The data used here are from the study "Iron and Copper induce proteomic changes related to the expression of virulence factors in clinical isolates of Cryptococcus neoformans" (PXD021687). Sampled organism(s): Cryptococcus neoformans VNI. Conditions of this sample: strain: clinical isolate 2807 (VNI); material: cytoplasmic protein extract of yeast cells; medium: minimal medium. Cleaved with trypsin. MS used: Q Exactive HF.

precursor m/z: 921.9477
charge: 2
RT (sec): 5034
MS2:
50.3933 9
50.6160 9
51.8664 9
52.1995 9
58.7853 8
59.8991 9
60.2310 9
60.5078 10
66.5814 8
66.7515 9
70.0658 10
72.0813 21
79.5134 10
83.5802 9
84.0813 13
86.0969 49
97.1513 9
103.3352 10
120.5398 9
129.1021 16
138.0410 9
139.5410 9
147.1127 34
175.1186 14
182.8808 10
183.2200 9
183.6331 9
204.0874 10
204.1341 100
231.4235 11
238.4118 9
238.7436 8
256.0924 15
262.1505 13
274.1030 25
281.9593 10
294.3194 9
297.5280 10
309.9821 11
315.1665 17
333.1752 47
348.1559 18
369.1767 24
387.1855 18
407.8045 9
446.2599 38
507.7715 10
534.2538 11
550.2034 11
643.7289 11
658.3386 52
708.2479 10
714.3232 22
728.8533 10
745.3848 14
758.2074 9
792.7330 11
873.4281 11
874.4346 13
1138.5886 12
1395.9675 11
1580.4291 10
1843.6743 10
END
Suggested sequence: DASIFEAVHGSAPDIEGK (99%)
Mods: none
Formula: C80H123N21O29
Error: +0.7 ppm
Share of listed intensity explained: 54%
Bond coverage: 9 of 17
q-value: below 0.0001
Source protein: Isocitrate dehydrogenase [NAD] subunit 2, mitochondrial (CNAG_07363, J9VGW8)
Organism: Cryptococcus neoformans
Order not shown by the fragments: D1-S3, E6-H9, G10-A12, P13-D14
Matched peaks:
y(2)+: 204.13
y(6)+: 658.34
immonium L/I: 86.10
y(3)+: 333.18
y(4)+: 446.26
y(1)+: 147.11
b(3)+: 274.10
b(4)-H2O+: 369.18
immonium V: 72.08
b(4)+: 387.19
internal FEA: 348.16
y(3)-H2O+: 315.17
y(1)-H2O+: 129.10
b(3)-H2O+: 256.09
immonium K-NH3: 84.08
b(5)+: 534.25
y(9)+: 873.43
y(14)++: 728.85
immonium P: 70.07